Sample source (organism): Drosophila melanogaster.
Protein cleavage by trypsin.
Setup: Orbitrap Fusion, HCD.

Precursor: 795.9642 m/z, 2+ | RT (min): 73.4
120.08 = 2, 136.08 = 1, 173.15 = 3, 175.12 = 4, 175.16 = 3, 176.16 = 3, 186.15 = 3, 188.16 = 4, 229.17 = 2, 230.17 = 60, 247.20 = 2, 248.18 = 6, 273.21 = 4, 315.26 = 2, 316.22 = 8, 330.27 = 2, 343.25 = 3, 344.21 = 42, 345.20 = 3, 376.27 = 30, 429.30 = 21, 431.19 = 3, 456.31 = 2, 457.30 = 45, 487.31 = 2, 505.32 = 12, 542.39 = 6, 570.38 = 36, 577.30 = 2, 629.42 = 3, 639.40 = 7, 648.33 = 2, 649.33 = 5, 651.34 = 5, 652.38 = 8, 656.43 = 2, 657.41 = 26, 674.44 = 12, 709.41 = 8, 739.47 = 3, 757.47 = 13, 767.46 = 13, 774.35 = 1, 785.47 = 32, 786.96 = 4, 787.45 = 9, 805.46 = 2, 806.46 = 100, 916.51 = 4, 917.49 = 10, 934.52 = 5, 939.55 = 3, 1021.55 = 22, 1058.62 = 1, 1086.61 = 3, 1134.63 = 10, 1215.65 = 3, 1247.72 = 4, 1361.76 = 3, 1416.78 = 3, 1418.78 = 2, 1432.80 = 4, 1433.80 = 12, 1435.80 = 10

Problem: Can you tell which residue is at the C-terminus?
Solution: Lysine (K)

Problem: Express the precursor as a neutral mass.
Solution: Evaluating 2 × (m/z − 1.00728) gives 1589.914 Da.

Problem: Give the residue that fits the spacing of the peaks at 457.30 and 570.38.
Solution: It works out to 113.08, which fits leucine or isoleucine (L/I) (residue mass 113.08).

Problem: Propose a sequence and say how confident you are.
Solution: [+229.1629]-NLLSQPGFEK[+229.1629]
ID confidence: confident

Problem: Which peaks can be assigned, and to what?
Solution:
Imm-F	120.08
whole tag	230.17
a1	316.22
b1	344.21
y1	376.27
a2	429.30
int. PGFE	431.19
b2	457.30
y2-H2O	487.31
y2	505.32
a3	542.39
b3	570.38
a4	629.42
b4-H2O	639.40
y3	652.38
b4	657.41
y4	709.41
a5	757.47
b5-H2O	767.46
b5	785.47
parent-H2O++	786.96
parent-NH3++	787.45
y5	806.46
y6-H2O	916.51
y6-NH3	917.49
y6	934.52
b7	939.55
y7	1021.55
a8	1058.62
b8	1086.61
y8	1134.63
b9	1215.65
y9	1247.72

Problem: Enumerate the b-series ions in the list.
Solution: b1, b2, b3, b4, b5, b7, b8 and b9.

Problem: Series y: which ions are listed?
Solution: y1, y2, y3, y4, y5, y6, y7, y8 and y9.

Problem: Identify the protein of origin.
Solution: FI16689p1 (CG6602-RA, H0RNJ7), residues 251 to 260 (other genes whose proteins hold it: 2).